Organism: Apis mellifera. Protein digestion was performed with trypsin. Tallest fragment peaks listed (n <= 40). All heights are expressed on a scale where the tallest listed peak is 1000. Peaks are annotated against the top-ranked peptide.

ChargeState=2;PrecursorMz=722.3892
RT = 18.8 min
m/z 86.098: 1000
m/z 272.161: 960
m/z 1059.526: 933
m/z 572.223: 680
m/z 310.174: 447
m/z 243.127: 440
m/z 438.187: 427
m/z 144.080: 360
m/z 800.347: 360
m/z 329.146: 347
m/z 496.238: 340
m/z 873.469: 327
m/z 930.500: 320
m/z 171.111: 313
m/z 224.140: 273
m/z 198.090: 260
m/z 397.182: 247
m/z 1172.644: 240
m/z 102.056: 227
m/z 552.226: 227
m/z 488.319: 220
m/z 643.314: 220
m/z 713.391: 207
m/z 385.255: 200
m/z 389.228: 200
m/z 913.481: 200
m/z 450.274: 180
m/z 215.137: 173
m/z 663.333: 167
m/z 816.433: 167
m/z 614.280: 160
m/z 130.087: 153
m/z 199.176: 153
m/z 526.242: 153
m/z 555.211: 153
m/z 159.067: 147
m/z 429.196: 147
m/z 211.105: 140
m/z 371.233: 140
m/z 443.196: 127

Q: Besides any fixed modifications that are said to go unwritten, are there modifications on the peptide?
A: No, there is none to report.

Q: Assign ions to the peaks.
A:
y3 389.23
y4 488.32
y8 816.43
y9 873.47
y10 930.50
y11 1059.53
y12 1172.64
b3 272.16
b4 385.26
y1-NH3 130.09
y3-H2O 371.23
y10-NH3 913.48
y14-NH3²⁺ 663.33
parent-H2O²⁺ 713.39
internal GL 171.11
internal GAAE 329.15
internal AEVE 429.20
imm. L/I 86.10
imm. E 102.06

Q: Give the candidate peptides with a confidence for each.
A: TGLLEGGGAAEVELK
Match confidence: 0.99